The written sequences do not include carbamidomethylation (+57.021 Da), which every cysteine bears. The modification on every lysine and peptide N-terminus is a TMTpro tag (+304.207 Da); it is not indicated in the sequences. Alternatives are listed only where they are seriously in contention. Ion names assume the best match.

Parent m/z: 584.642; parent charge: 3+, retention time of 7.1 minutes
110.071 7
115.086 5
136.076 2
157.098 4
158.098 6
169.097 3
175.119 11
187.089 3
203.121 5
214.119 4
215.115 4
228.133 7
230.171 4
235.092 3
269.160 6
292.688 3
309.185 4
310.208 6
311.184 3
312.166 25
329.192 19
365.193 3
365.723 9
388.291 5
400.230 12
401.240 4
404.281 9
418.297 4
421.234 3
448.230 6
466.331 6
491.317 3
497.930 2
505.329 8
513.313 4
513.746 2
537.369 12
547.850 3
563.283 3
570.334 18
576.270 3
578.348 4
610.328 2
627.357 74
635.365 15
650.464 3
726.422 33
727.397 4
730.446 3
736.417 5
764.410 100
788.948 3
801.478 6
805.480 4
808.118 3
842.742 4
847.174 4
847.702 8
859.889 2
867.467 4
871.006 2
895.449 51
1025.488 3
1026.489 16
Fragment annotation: 175.119 is y1 | 329.192 is y3 | 400.230 is y4 | 513.313 is y5 | 570.334 is y6 | 627.357 is y7 | 726.422 is y8 | 404.281 is b1 | 491.317 is b2 | 578.348 is b3 | 635.365 is b4 | 764.410 is b5 | 895.449 is b6 | 1026.489 is b7 | 215.115 is y2-NH3 | 311.184 is y3-H2O | 312.166 is y3-NH3 | 610.328 is y7-NH3 | 736.417 is a5 | 157.098 is int VG | 169.097 is int AP | 214.119 is int VGG | 228.133 is int GGL
First choice: VSSGEMMVGGLAPGR (99%)
Modified residues: only the fixed ones
Chemical formula: C67[13C]7H127N19[15N]2O23S2
Theoretical neutral mass: 1750.9031 Da
Bonds covered: 13 of 14
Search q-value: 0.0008
Organism: Homo sapiens
Measured neutral mass: 1750.904 Da
Cleavage: one end was not made by the enzyme
Order not fixed by the main ion series: P13-G14

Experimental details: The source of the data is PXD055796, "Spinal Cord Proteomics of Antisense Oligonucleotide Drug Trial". The biological source of the sample is Homo sapiens. The sample: run type: fraction series; material: spinal cord tissue; extract: high-pH reversed-phase peptide fraction; fraction: 05. Protein cleavage by trypsin. Instrument: Orbitrap Astral; fragmentation: HCD.